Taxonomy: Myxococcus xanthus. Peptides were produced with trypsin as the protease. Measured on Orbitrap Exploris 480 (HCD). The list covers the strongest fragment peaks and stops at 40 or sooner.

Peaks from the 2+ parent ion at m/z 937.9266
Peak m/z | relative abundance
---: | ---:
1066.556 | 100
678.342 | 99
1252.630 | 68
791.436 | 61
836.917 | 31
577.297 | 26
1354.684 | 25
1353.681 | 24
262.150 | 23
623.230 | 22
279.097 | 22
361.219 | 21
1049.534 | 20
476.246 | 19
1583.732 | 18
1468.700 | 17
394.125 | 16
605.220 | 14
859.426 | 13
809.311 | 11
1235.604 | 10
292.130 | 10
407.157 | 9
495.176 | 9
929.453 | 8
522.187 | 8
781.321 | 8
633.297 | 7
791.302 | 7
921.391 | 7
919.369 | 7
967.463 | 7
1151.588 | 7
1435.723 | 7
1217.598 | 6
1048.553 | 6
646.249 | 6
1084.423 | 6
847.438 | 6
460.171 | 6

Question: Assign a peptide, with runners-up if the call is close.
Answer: GAYDDTWQFITTDVSR
How sure: high

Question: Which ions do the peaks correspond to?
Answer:
ion	m/z
y_2+	262.15
int. YD	279.10
b_3+	292.13
y_3+	361.22
int. YDD	394.13
b_4+	407.16
y_4+	476.25
b_5+	522.19
y_5+	577.30
b_6-H2O+	605.22
b_6+	623.23
y_6+	678.34
b_7-H2O+	791.30
y_7+	791.44
b_7+	809.31
b_8-H2O+	919.37
y_9-H2O+	1048.55
y_9-NH3+	1049.53
y_9+	1066.56
b_9+	1084.42
y_10-NH3+	1235.60
y_10+	1252.63
y_11+	1353.68
y_11+ 13C	1354.68
y_12+	1468.70
y_13+	1583.73

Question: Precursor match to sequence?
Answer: The theoretical value, m/z 937.9314, yields a relative error of -5.1 ppm.

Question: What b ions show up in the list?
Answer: b3, b4, b5, b6, b7 and b9.

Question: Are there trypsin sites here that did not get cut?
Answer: No.